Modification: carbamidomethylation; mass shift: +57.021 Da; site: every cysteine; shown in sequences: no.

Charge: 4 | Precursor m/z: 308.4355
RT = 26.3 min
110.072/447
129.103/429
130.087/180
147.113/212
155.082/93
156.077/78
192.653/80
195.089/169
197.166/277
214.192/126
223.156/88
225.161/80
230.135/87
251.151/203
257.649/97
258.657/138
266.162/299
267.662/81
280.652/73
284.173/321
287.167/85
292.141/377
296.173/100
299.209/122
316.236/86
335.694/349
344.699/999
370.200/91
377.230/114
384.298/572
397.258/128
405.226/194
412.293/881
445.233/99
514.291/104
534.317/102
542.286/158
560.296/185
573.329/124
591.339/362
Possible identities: {"KIGIMPGHIHK": "99%"}
Chemical formula: C56H95N17O12S
Calculated monoisotopic mass: 1229.7067 Da
Bonds covered: 8 of 10
Source protein: Succinate--CoA ligase [ADP/GDP-forming] subunit alpha, mitochondrial (SUCLG1, P53597)
Position in protein: 182-192
Organism: Homo sapiens
Observed mass: 1229.713 Da
Stretches of unproven order: K1-G3
Peak assignments: 344.699 -> y6²⁺, 412.293 -> b4, 384.298 -> a4, 110.072 -> Imm-H, 129.103 -> y1-H2O, 292.141 -> internal PGH, 591.339 -> y5, 284.173 -> y2, 266.162 -> y2-H2O, 147.113 -> y1, 251.151 -> internal HI, 405.226 -> internal PGHI, 130.087 -> y1-NH3, 195.089 -> internal GH, 542.286 -> internal PGHIH, 397.258 -> y3, 214.192 -> a2, 299.209 -> b3, 534.317 -> y4, 296.173 -> y5²⁺, 445.233 -> internal GHIH, 155.082 -> internal PG, 223.156 -> internal HI-CO, 230.135 -> y6³⁺, 267.662 -> y4²⁺, 225.161 -> b2-NH3

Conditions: The sample originates from Homo sapiens. Spectra were acquired by HCD fragmentation.